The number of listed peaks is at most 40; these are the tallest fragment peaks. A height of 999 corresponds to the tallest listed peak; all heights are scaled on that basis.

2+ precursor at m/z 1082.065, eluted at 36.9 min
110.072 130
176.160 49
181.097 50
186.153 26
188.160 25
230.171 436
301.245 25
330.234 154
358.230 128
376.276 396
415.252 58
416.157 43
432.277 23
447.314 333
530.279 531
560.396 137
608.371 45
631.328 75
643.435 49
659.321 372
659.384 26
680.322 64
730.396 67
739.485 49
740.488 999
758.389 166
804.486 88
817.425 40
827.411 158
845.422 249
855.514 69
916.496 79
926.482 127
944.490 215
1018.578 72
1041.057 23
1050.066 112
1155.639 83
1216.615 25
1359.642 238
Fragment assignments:
m/z 376.28: y1+
m/z 447.31: y2+
m/z 560.40: y3+
m/z 804.49: y5+
m/z 817.43: y12++
m/z 358.23: b1+
m/z 415.25: b2+
m/z 530.28: b3+
m/z 659.32: b4+
m/z 758.39: b5+
m/z 845.42: b6+
m/z 944.49: b7+
m/z 1359.64: b10+
m/z 680.32: b10++
m/z 643.44: y4-CH4SO+
m/z 740.49: y5-CH4SO+
m/z 855.51: y6-CH4SO+
m/z 1018.58: y7-CH4SO+
m/z 1155.64: y8-CH4SO+
m/z 827.41: b6-H2O+
m/z 926.48: b7-H2O+
m/z 330.23: a1+
m/z 631.33: a4+
m/z 730.40: a5+
m/z 916.50: a7+
m/z 1050.07: prec-CH4SO++
m/z 416.16: int. HYD
m/z 110.07: imm(H)
m/z 230.17: tag ion
Call: [+229.1629]-QGDEVSVHYDPM[+15.9949]IAK[+229.1629], probability 99%
Calculated mass: 2162.1084 Da
Species: Mus musculus
Observed mass: 2162.115 Da
Order not fixed by the main ion series: H8-D10, P11-M12

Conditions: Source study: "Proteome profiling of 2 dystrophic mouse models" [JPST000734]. Species: Mus musculus. Sample details: strain: C57BL/6 background; material: tibialis anterior muscle; health: mixed: healthy and Duchenne muscular dystrophy models; multiplexed genotypes: wild type, mdx, mdx52 (3 mice each); fraction: IEF fraction 43. Digested with trypsin. Tandem mass spectra were obtained on Q Exactive by means of HCD fragmentation.